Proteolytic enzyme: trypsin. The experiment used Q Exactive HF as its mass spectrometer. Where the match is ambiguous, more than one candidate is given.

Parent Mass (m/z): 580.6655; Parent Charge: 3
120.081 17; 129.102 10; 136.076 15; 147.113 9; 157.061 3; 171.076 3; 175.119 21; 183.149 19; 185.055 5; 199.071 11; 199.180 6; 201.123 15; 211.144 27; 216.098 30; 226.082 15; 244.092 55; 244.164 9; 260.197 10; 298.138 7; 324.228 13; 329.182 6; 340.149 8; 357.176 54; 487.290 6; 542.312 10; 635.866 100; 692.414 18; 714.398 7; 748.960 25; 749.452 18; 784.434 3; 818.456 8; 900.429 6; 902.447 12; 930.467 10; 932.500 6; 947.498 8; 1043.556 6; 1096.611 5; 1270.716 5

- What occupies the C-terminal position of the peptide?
  The residue is arginine (R).

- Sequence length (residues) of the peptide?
  The peptide is 14 residues long.

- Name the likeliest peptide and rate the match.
  NELIPLIYLENPRR, probability 0.99

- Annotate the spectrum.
  136.076	Imm-Y
175.119	y1
183.149	int. IP-CO
211.144	int. IP
216.098	a2
226.082	b2-H2O
244.092	b2
324.228	int. LIP
329.182	a3
340.149	b3-NH3
357.176	b3
487.290	int. PLIY
542.312	y4
635.866	y10(2+)
692.414	y11(2+)
748.960	y12(2+)
784.434	y6
930.467	y7-NH3
947.498	y7
1043.556	y8-NH3
1270.716	y10

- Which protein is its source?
  Pregnancy zone protein (PZP, P20742), residues 158 to 171.

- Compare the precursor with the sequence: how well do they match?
  The calculated value is m/z 580.6649, and the resulting error is +1.0 ppm.